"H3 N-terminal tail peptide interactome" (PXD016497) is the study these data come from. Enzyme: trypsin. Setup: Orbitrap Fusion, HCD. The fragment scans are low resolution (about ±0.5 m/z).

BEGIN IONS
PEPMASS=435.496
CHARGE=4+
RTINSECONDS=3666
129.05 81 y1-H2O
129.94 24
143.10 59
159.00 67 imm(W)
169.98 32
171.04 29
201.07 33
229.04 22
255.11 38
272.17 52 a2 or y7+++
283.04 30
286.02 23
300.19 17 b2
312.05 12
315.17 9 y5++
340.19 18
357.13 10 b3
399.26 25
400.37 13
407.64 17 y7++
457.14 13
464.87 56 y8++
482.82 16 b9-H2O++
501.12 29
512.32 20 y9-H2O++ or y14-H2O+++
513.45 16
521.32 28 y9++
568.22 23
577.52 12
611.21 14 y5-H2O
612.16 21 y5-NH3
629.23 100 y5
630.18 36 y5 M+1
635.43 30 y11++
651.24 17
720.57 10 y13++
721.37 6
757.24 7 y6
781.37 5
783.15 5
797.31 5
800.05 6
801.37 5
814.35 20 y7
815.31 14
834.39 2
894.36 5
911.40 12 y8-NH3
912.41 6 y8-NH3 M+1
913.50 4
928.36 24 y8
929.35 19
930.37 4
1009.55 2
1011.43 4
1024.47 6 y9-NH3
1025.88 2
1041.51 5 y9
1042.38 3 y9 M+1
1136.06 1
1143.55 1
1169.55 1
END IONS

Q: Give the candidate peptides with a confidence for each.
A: WIGLDLLNGKPRDNK
Chance of being right: 0.99

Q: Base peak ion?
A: That peak, m/z 629.23, is y5: the last 5 residues (PRDNK), charge 1+.

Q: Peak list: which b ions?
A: b2 and b3.